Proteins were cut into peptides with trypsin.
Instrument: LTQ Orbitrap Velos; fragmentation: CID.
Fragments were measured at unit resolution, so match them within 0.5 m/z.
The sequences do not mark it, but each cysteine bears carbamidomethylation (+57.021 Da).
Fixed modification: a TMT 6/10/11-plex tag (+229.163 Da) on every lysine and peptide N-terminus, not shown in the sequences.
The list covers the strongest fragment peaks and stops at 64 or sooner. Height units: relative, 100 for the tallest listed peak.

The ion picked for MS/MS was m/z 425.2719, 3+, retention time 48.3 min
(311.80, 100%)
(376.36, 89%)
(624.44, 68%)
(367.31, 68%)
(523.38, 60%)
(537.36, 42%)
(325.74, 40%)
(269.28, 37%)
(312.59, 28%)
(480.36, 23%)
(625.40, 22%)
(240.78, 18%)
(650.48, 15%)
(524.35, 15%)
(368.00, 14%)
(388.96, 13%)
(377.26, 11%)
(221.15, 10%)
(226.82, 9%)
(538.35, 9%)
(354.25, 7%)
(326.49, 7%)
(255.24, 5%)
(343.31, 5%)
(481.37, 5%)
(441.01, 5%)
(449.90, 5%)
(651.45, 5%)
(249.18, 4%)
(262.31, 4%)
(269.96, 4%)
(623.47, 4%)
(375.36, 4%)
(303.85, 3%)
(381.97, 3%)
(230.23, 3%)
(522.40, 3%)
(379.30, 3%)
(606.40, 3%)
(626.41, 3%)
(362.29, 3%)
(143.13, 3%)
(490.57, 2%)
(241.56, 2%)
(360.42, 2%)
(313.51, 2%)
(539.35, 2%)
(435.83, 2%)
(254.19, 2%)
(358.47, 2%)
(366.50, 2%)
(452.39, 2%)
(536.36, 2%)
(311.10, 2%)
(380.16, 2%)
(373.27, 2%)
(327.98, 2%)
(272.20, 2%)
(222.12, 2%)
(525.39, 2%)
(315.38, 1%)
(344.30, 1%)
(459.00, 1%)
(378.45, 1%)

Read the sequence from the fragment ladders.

The precursor ion (m/z 425.2719, charge 3+) has a neutral mass of 1272.794 Da.

Start at 19.018 (water plus a proton) and follow the y series from the C-terminus:
y1 376.36: +357.34 = K(+229.16)
y2 523.38: +147.02 = F
y3 624.44: +101.06 = T
Delta (MH+ - last y): 649.36 = a gap, left open

b series, reading in from the N-terminus, initial value a proton (1.007):
b1 343.31: +342.30 = L/I with the terminal +229.16
b2 480.36: +137.05 = H
b3 537.36: +57.00 = G
b4 650.48: +113.12 = L/I
From the final b ion to the full peptide (MH+, water subtracted): 605.31 = a gap, left open

Match = LHGITFK, mass (calc.) = 1272.796 Da. The steps do not tell L from I, so the letters chosen there are not shown by the ladders.

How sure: 0.98
Ions assigned:
y1 376.36
y3 624.44
b5-H2O++ 367.31
y2 523.38
b3 537.36
b4++ 325.74
b3++ 269.28
b2 480.36
y3 13C 625.40
b2++ 240.78
b4 650.48
y2 13C 524.35
y5-H2O++ 388.96
y1 13C 377.26
b3 13C 538.35
b1 343.31
b2 13C 481.37
b6++ 449.90
b4 13C 651.45
y3-H2O 606.40